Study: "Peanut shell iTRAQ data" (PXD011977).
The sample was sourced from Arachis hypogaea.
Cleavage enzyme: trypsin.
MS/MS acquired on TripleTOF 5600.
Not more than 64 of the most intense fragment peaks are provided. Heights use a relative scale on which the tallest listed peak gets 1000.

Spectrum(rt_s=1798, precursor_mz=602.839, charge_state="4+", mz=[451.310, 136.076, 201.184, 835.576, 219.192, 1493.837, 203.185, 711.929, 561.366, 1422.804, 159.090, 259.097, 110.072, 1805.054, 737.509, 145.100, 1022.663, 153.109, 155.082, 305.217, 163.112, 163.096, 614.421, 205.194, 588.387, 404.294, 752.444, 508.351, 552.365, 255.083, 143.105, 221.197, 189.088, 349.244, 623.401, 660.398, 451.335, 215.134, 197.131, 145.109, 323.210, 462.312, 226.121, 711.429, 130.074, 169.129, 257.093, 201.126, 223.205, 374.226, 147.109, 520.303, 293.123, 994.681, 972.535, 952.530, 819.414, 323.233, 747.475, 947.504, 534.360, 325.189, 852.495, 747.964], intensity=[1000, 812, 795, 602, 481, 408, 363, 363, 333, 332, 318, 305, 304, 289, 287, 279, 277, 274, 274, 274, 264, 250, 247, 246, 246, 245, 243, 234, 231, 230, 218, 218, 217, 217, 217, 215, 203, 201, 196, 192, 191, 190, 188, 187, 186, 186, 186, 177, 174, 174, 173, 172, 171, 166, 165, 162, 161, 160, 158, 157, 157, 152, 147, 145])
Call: [iTRAQ8plex]-K[iTRAQ8plex]VSVVWDAYEATK[iTRAQ8plex] (99%)
Elemental formula: C90[13C]21H178N25[15N]3O30
Calculated monoisotopic mass: 2407.3879 Da
Explained intensity: 25%
Bonds covered: 8 of 12
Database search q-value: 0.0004
Precursor neutral mass: 2407.327 Da
Stretches of unproven order: V2-S3, V5-D7, A8-Y9
Matched peaks: 136.076 [imm(Y)]; 159.090 [imm(W)]; 451.310 [y1]; 462.312 [b3++]; 534.360 [y2-H2O]; 552.365 [y2]; 623.401 [y3]; 711.929 [b7++]; 737.509 [b1]; 752.444 [y4]; 994.681 [a4]; 1022.663 [b4]